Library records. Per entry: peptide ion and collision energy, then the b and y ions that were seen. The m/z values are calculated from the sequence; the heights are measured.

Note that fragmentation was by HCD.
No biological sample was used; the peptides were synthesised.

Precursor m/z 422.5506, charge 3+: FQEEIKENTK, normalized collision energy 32
(147.113;41) y1
(248.160;24) y2
(276.134;33) b2
(310.174;11) y5++
(362.203;33) y3
(366.716;39) y6++
(405.177;11) b3
(431.237;7) y7++
(491.246;74) y4
(495.759;35) y8++
(534.219;6) b4
(559.788;15) y9++
(619.341;100) y5
(732.425;35) y6
(861.468;22) y7
(990.510;4) y8

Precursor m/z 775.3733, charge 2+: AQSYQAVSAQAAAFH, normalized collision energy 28
(156.077;28) y1
(200.103;77) b2
(287.135;39) b3
(303.145;23) y2
(374.182;26) y3
(445.219;20) y4
(450.198;28) b4
(516.257;21) y5
(550.778;3) y11++
(578.257;10) b5
(644.315;14) y6
(649.294;17) b6
(675.826;1) y13++
(715.352;26) y7
(739.855;1) y14++
(748.362;9) b7
(802.384;100) y8
(835.394;3) b8
(901.453;57) y9
(906.432;3) b9
(972.490;70) y10
(1100.548;29) y11
(1105.527;1) b11
(1263.612;14) y12
(1350.644;32) y13

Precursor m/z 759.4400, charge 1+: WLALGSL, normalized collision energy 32
(132.102;5) y1
(219.134;17) y2
(276.155;17) y3
(300.171;83) b2
(371.208;100) b3
(389.239;10) y4
(460.277;10) y5
(484.292;6) b4
(541.313;5) b5
(628.345;4) b6